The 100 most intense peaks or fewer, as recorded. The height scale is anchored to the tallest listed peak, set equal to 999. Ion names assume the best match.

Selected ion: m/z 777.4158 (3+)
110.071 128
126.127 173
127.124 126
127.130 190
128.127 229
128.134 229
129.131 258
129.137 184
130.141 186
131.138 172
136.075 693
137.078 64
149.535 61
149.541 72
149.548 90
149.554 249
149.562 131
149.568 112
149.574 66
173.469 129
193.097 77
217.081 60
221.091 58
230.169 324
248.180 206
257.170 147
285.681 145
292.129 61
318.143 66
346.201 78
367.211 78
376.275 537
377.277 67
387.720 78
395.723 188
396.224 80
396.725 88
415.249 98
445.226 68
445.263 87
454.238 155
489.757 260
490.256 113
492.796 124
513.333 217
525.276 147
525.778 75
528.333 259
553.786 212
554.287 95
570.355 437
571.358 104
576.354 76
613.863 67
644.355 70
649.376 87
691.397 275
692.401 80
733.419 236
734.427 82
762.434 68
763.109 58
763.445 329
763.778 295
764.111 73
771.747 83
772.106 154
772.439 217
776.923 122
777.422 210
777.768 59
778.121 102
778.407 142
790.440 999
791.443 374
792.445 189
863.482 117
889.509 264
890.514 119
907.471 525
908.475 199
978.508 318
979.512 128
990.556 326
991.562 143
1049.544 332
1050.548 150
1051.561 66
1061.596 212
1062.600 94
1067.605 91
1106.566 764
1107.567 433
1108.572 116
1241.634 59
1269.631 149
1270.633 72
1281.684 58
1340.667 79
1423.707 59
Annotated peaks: H immonium at 110.071, tag reporter at 126.127, tag reporter at 127.124, tag reporter at 127.130, tag reporter at 128.127, tag reporter at 128.134, tag reporter at 129.131, tag reporter at 129.137, tag reporter at 130.141, tag reporter at 131.138, Y immonium at 136.075, Y immonium 13C at 137.078, int GY-CO at 193.097, int TD at 217.081, int GY at 221.091, intact tag at 230.169, y2^2+ at 257.170, y3^2+ at 285.681, int AGY at 292.129, y4^2+ at 367.211, y1 at 376.275, y1 13C at 377.277, y5^2+ at 395.723, y5^2+ 13C at 396.224, b2 at 415.249, y2 at 513.333, b3 at 528.333, y3 at 570.355, y3 13C at 571.358, b4 at 691.397, b4 13C at 692.401, y4 at 733.419, y4 13C at 734.427, y5 at 790.440, y5 13C at 791.443, y5 13C2 at 792.445, y6 at 889.509, y6 13C at 890.514, b6 at 907.471, b6 13C at 908.475, b7 at 978.508, b7 13C at 979.512, y7 at 990.556, y7 13C at 991.562, b8 at 1049.544, b8 13C at 1050.548, b8 13C2 at 1051.561, y8 at 1061.596, y8 13C at 1062.600, b9 at 1106.566, b9 13C at 1107.567, b9 13C2 at 1108.572, a10 at 1241.634, b10 at 1269.631, b10 13C at 1270.633, y10 at 1281.684, b11 at 1340.667, b12-H2O at 1423.707
Candidates, best first: {"(tmt)-ANIYTDAAGYATVGYGHK(tmt)": 0.90}
Formula: C100[13C]8H162N24[15N]2O31 | Theoretical neutral mass: 2329.2108 Da | Error: +6.3 ppm | Matched intensity: 71% | Species: Chaetomium thermophilum | Observed mass: 2329.226 Da | Order not fixed by the main ion series: A1-N2, T5-D6

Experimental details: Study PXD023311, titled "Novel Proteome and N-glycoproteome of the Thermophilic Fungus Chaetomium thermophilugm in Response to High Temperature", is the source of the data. The biological material was derived from Thermochaetoides thermophila. Cleavage enzyme: trypsin. Spectra from Q Exactive Plus, fragmentation method HCD.